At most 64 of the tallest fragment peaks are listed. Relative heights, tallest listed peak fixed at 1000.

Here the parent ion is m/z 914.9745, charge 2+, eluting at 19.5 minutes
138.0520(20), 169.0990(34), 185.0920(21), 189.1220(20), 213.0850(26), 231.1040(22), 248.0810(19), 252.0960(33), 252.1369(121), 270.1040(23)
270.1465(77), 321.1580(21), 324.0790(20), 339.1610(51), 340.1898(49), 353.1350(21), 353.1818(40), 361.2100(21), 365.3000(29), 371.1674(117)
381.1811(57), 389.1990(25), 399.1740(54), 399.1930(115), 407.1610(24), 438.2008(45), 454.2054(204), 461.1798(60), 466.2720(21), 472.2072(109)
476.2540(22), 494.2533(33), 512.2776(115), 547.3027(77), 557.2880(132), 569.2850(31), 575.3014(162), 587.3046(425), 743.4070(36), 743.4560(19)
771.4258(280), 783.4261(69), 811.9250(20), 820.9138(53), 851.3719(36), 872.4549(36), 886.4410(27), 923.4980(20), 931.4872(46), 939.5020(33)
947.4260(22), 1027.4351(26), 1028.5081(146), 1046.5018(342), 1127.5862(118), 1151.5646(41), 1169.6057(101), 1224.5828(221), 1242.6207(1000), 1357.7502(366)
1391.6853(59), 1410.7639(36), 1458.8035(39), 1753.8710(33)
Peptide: DPGTTPPGHSVPVPATELG (0.99)
Modified residues: none; Elemental formula: C80H125N21O28; Matched intensity: 76%; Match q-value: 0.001
Fragment matches:
169.0990 → int PA
185.0920 → a2
189.1220 → y2
213.0850 → b2
252.0960 → b3-H2O
252.1369 → int PPG
270.1040 → b3
270.1465 → int PAT
353.1350 → b4-H2O
353.1818 → int TPPG
371.1674 → b4
389.1990 → int PPGH
399.1930 → int PATE
454.2054 → b5-H2O
466.2720 → int PVPAT
472.2072 → b5
512.2776 → int PATEL
569.2850 → y6-H2O
575.3014 → int PPGHSV
587.3046 → y6
771.4258 → y16-H2O++
783.4261 → y8
811.9250 → b17-H2O++
820.9138 → b17++
947.4260 → b10
1028.5081 → b11-H2O
1046.5018 → b11
1224.5828 → b13-H2O
1242.6207 → b13
1357.7502 → y14
1410.7639 → b15
1458.8035 → y15
1753.8710 → b18

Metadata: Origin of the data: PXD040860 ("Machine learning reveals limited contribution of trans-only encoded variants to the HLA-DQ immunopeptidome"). Organism of origin: Homo sapiens. The sample: run type: fraction series; strain: IHW09075; material: HLA-homozygous B lymphoblastoid cells; medium: RPMI with 15% fetal bovine serum and sodium pyruvate; extract: HLA-DQ-bound peptides (SPVL3 antibody affinity eluate); fraction: RP-HPLC fraction 19. Protease digestion: not performed. Note that the instrument was TripleTOF 5600.